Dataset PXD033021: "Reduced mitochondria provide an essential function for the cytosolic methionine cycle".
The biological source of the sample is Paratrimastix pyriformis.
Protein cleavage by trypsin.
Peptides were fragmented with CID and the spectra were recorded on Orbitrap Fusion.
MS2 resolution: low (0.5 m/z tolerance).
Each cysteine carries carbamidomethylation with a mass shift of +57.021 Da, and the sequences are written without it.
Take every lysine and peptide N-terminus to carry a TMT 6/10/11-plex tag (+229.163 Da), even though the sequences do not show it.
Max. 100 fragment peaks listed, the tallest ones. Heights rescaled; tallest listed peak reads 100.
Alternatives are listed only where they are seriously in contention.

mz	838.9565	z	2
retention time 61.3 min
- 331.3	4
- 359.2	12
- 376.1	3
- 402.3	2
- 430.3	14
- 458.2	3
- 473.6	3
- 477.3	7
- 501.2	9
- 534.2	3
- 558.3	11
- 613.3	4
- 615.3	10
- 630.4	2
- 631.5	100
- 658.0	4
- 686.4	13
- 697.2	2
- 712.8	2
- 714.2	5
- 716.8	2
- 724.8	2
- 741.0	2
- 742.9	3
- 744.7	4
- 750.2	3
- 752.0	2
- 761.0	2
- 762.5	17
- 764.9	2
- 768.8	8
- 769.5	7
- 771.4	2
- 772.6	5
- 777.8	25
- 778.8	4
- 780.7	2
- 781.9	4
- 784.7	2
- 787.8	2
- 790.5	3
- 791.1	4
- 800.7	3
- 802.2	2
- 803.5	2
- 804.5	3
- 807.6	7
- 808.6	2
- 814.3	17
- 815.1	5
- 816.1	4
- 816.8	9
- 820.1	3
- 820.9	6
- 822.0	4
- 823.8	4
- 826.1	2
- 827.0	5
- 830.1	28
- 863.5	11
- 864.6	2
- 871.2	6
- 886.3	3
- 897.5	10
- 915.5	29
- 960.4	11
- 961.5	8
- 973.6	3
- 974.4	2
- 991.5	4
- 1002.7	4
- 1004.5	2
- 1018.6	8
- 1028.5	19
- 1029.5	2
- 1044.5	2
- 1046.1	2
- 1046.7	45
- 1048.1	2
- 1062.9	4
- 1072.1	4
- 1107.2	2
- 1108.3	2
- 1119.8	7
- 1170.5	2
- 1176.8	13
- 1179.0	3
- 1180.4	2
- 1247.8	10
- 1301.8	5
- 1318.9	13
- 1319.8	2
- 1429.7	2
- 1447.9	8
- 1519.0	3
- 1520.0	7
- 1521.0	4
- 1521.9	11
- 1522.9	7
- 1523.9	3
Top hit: EAAGGAQTMPGTK (confidence 0.99)
Molecular formula: C65[13C]8H123N17[15N]2O23S | Explained intensity: 55% | Bond coverage: 10 of 12 | Protein's organism: Paratrimastix pyriformis | Stretches of unproven order: P10-G11, T12-K13
Peak identities: 331.3 is a1 | 359.2 is b1 | 402.3 is a2 | 430.3 is b2 | 477.3 is y2 | 501.2 is b3 | 558.3 is b4 | 615.3 is b5 | 631.5 is y4 | 686.4 is b6 | 762.5 is y5 | 830.1 is precursor-H2O++ | 863.5 is y6 | 864.6 is y6 13C | 897.5 is b8-H2O | 915.5 is b8 | 973.6 is y7-H2O | 974.4 is y7-H2O 13C | 1018.6 is a9 | 1028.5 is b9-H2O | 1046.7 is b9 | 1176.8 is y10 | 1247.8 is y11 | 1318.9 is y12 | 1319.8 is y12 13C